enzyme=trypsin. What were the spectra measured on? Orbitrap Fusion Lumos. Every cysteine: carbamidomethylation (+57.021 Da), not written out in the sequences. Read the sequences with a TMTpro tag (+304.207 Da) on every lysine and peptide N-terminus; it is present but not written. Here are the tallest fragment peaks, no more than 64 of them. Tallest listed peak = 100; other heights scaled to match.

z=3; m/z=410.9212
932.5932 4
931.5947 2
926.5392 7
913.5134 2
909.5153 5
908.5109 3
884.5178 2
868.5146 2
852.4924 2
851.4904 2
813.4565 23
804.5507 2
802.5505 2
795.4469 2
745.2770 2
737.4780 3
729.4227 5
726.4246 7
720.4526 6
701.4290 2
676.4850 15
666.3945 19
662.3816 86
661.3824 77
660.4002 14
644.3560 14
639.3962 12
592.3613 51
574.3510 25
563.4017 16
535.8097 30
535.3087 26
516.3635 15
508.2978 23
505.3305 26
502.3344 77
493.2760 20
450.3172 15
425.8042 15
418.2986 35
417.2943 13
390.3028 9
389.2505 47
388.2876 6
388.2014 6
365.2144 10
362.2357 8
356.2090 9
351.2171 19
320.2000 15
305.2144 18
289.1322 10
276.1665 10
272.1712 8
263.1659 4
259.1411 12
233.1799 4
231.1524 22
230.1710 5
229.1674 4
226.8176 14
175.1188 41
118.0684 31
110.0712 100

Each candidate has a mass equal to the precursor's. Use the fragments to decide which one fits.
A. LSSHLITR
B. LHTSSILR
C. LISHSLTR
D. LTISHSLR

Option A.

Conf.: very high, 99%
Annotated peaks:
175.1188 y1
276.1665 y2
389.2505 y3
502.3344 y4
639.3962 y5
320.2000 y5 2+
726.4246 y6
813.4565 y7
418.2986 b1
505.3305 b2
592.3613 b3
729.4227 b4
365.2144 b4 2+
259.1411 y2-NH3
795.4469 y7-H2O
574.3510 b3-H2O
356.2090 b4-H2O 2+
390.3028 a1
701.4290 a4
110.0712 imm H
305.2144 cleaved tag